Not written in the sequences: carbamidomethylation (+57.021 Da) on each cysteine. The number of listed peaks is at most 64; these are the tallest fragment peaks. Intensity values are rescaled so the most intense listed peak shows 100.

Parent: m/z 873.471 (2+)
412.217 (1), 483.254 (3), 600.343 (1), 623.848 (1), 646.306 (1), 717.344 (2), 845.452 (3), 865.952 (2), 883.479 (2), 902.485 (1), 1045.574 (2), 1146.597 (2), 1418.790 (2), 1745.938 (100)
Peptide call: NLTTAVTSIKADELNR, probability 90%
PTMs: none | Chemical formula: C73H128N22O27 | Theoretical neutral mass: 1744.9319 Da | Cleavages seen: 5 of 15 | Source protein: SusC-like TonB-dependent receptor (Fjoh_3127, A5FF77) | Species: Flavobacterium johnsoniae | Measured neutral mass: 1744.927 Da | Residues whose order the peaks leave open: N1-V6, S8-I9, D12-R16
Peak identities: y5 646.306, y6 717.344, y7 845.452, y9 1045.574, y10 1146.597, b6 600.343, b4-H2O 412.217, b5-H2O 483.254, b9-H2O 883.479, precursor 1745.938

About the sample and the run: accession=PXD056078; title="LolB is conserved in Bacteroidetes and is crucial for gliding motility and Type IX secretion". The analysed material came from Flavobacterium johnsoniae. Enzyme: trypsin. Instrument of acquisition: timsTOF Pro.